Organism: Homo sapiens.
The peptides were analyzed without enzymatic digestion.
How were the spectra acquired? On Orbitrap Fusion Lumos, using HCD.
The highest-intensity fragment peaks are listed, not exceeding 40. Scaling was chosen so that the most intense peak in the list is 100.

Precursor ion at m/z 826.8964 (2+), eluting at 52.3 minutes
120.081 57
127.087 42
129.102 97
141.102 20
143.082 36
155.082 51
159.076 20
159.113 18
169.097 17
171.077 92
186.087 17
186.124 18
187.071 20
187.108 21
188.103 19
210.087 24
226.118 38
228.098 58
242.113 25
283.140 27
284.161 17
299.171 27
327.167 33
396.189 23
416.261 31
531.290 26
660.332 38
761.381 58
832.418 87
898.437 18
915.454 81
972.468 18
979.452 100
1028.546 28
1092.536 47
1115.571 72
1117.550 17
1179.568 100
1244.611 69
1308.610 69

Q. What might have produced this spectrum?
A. GTSVESIM[Oxidation]ATEDRQL [99%]

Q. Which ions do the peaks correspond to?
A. 159.076 (b2), 228.098 (b3-H2O), 327.167 (b4-H2O), 416.261 (y3), 531.290 (y4), 660.332 (y5), 761.381 (y6), 832.418 (y7), 915.454 (y8-CH4SO), 979.452 (y8), 1092.536 (y9), 1115.571 (y10-CH4SO), 1179.568 (y10), 1244.611 (y11-CH4SO), 1308.610 (y11)

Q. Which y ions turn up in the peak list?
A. y3, y4, y5, y6, y7, y8, y9, y10 and y11.